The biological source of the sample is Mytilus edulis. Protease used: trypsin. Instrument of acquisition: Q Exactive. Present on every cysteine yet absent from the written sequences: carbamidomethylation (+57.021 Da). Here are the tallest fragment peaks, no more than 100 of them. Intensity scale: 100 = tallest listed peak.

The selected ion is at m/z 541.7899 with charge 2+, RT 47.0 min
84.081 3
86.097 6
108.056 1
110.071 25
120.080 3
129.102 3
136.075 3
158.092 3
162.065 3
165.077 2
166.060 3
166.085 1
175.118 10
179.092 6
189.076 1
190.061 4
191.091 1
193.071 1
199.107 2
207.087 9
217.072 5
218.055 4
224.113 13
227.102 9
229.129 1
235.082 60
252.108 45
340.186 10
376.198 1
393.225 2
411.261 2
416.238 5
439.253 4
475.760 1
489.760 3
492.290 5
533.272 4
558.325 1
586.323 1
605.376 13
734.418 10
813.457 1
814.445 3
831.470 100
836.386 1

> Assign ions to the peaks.
y1 = 175.12 | y3 = 393.23 | y4 = 492.29 | y5 = 605.38 | y6 = 734.42 | y7 = 831.47 | y7++ = 416.24 | b2 = 252.11 | y1-NH3 = 158.09 | y2-NH3 = 229.13 | y3-NH3 = 376.20 | y7-H2O = 813.46 | y7-NH3 = 814.45 | y8-H2O++ = 475.76 | b2-NH3 = 235.08 | a2 = 224.11 | precursor-NH3++ = 533.27 | PE-CO internal = 199.11 | PE internal = 227.10 | PEI internal = 340.19 | PEIV internal = 439.25 | PEIVF internal = 586.32 | immonium L/I = 86.10 | immonium H = 110.07 | immonium F = 120.08

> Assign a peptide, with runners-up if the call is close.
NHPEIVFAR, probability 0.99

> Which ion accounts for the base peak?
For m/z 831.470, the assignment is y7: the last 7 residues (PEIVFAR), charge 1+.

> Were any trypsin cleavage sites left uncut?
None present.